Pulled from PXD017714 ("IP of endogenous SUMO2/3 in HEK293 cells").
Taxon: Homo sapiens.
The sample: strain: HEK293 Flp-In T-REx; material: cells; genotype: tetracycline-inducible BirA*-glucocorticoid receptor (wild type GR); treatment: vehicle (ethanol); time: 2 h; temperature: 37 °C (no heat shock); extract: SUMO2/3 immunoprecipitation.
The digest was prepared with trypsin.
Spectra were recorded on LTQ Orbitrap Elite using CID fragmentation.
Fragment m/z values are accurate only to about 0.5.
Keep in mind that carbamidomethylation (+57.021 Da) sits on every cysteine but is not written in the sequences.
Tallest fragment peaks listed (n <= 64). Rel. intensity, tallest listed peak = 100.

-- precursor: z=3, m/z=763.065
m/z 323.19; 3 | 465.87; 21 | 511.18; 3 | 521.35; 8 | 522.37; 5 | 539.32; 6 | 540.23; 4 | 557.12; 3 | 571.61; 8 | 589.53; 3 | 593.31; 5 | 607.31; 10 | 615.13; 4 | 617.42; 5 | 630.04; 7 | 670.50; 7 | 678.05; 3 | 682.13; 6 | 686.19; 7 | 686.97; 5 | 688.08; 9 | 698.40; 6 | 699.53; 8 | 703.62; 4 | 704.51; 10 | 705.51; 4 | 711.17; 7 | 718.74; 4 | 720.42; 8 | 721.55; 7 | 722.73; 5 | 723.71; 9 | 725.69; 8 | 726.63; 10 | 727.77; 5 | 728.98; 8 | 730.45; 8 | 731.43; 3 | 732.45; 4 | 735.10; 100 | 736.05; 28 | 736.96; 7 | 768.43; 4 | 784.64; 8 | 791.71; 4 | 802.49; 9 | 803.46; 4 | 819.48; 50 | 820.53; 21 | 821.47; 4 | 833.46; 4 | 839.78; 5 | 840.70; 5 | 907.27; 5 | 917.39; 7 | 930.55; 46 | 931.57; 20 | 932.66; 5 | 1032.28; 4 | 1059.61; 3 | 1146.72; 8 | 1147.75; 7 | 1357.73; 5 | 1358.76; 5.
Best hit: LLNNHQVPPQSEPESNSLKR [99%]
Modifications: none
Formula: C97H159N31O33
Monoisotopic mass: 2286.1717 Da
Bond coverage: 10 of 19
Taxon: Homo sapiens
Neutral mass: 2286.173 Da
Fragment annotation:
- y8(2+), 465.87
- y5, 617.42
- y18(3+), 688.08
- y6, 704.51
- y6 isotope, 705.51
- b6, 720.42
- y19(3+), 725.69
- y13(2+), 735.10
- y14(2+), 784.64
- b7-17, 802.49
- b7-17 isotope, 803.46
- b7, 819.48
- b7 isotope, 820.53
- y7, 833.46
- y8, 930.55
- y8 isotope, 931.57
- y9, 1059.61
- y10, 1146.72
- y10 isotope, 1147.75
- b12, 1357.73
- b12 isotope, 1358.76